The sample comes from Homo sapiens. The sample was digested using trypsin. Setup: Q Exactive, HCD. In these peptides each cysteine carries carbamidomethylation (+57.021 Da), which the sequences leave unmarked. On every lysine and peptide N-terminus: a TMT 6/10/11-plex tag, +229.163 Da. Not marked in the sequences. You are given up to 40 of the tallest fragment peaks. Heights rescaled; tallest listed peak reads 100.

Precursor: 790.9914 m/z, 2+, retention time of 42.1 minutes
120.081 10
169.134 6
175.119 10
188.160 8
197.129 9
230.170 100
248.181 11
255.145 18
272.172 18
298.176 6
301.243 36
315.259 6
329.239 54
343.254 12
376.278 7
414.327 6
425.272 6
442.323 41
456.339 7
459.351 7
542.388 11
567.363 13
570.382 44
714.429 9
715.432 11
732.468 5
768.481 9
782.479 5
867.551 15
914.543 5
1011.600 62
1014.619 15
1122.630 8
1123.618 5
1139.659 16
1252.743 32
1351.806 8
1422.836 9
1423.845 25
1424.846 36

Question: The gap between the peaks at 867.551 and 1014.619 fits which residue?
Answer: The gap amounts to 147.068; the matching residue is phenylalanine (F) at residue mass 147.068.

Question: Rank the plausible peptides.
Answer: VLQPTVFPVVPR
ID confidence: 0.99

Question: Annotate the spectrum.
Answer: 120.08 imm(F), 169.13 int. PV-CO, 175.12 y1, 197.13 int. PV, 230.17 intact tag, 255.15 y2-NH3, 272.17 y2, 298.18 int. PTV, 301.24 a1, 329.24 b1, 414.33 a2, 442.32 b2, 542.39 a3, 567.36 y5, 570.38 b3, 714.43 y6, 768.48 b5, 782.48 parent-NH3++, 867.55 b6, 914.54 y8, 1011.60 y9, 1014.62 b7, 1122.63 y10-NH3, 1139.66 y10, 1252.74 y11

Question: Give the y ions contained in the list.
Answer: y1, y2, y5, y6, y8, y9, y10 and y11.